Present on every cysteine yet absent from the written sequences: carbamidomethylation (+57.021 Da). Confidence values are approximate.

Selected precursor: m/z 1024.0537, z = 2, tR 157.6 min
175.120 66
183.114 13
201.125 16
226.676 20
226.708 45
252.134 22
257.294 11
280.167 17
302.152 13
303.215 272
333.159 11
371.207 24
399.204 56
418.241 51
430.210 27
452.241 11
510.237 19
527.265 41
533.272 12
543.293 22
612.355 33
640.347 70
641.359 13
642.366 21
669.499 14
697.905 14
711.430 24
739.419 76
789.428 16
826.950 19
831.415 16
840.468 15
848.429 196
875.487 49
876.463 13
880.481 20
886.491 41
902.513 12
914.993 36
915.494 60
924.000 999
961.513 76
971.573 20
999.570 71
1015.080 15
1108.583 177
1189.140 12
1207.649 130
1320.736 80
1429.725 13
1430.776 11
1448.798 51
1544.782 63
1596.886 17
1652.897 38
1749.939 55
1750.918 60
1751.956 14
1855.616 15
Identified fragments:
y_1	175.120
y_2	303.215
y_3	418.241
y_4	533.272
y_7	848.429
y_8	961.513
y_9	1108.583
y_10	1207.649
y_11	1320.736
y_12	1448.798
y_14	1652.897
y_14^2	826.950
y_15	1749.939
y_16^2	924.000
b_2	201.125
b_8	840.468
y_12-H2O	1430.776
y_13-H2O^2	789.428
y_16-H2O^2	914.993
y_16-NH3^2	915.494
b_2-H2O	183.114
b_3-H2O	280.167
internal-PPG	252.134
internal-PGF	302.152
internal-GFQ	333.159
internal-PPGF	399.204
internal-PGFQ	430.210
internal-PPGFQ	527.265
internal-PGFQL	543.293
internal-PPGFQL	640.347
internal-PGFQLV	642.366
Peptide call: VTPPGFQLVFLPFADDKR
P(correct): 0.99
Other possibilities: none
Chemical formula: C98H147N23O25 | Precursor error: -0.5 ppm | Intensity explained: 78% | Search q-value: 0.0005 | Protein's organism: Homo sapiens | Observed mass: 2046.093 Da | Specificity: one end was not made by the enzyme

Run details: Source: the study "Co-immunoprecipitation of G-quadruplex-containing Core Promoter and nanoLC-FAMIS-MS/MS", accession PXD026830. Species: Homo sapiens. Sample conditions: strain: HEK293T; material: nuclear extract; extract: pull-down with biotinylated G4-containing core promoter DNA; treatment: vehicle (DMSO). Proteolysis: trypsin. Instrument: Orbitrap Exploris 480 (fragmentation by HCD).